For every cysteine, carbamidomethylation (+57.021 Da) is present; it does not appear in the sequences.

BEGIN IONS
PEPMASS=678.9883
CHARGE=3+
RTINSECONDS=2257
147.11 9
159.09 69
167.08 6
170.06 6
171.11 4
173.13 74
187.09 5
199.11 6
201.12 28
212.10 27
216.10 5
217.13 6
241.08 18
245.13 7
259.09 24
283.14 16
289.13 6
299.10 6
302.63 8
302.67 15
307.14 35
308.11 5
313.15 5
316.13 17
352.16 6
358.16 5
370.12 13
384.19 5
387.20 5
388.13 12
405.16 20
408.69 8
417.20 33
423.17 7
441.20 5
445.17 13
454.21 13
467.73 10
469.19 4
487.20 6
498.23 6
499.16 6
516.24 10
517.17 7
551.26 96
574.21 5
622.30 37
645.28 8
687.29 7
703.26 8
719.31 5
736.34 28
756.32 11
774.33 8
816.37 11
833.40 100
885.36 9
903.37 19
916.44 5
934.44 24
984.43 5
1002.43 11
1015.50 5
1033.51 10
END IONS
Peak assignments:
* 147.11 = y1 +K
* 307.14 = y2 +C
* 454.21 = y3 +F
* 551.26 = y4 +P
* 622.30 = y5 +A
* 736.34 = y6 +N
* 833.40 = y7 +P
* 417.20 = y7++
* 934.44 = y8 +T
* 467.73 = y8++
* 1033.51 = y9 +V
* 201.12 = b2 +SL
* 387.20 = b3 +W
* 516.24 = b4 +E
* 645.28 = b5 +E
* 774.33 = b6 +E
* 903.37 = b7 +E
* 1002.43 = b8 +V
* 289.13 = y2-H2O
* 719.31 = y6-NH3
* 816.37 = y7-NH3
* 408.69 = y7-NH3++
* 916.44 = y8-H2O
* 1015.50 = y9-H2O
* 498.23 = b4-H2O
* 756.32 = b6-H2O
* 885.36 = b7-H2O
* 984.43 = b8-H2O
* 173.13 = a2
* 171.11 = internal-TP-CO
* 199.11 = internal-TP
* 212.10 = internal-PN
* 217.13 = internal-PF-CO
* 241.08 = internal-EE-H2O
* 245.13 = internal-PF
* 259.09 = internal-EE
* 283.14 = internal-PNA
* 308.11 = internal-FC
* 313.15 = internal-TPN
* 316.13 = internal-WE
* 358.16 = internal-EEV
* 370.12 = internal-EEE-H2O
* 384.19 = internal-TPNA
* 388.13 = internal-EEE
* 405.16 = internal-PFC
* 445.17 = internal-WEE
* 487.20 = internal-EEEV
* 517.17 = internal-EEEE
* 687.29 = internal-PNAPFC
* 159.09 = immonium W
Potential peptides:
#1 SLWEEEEVVTPNAPFCK, probability 99%
Elemental formula: C91H135N21O30S | Theoretical neutral mass: 2033.9404 Da | Precursor mass error: +1.3 ppm | Bonds covered: 15 of 16 | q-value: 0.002 | Neutral mass: 2033.943 Da | Cleavage: one end was not made by the enzyme | Stretches of unproven order: S1-L2

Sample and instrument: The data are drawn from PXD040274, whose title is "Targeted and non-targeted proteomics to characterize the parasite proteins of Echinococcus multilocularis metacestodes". The sample comes from Echinococcus multilocularis. Sample details: material: metacestode vesicle tissue; method: nanoLC C18, Q Exactive, data-dependent label-free. Enzyme used for proteolysis: trypsin. Fragmentation: HCD.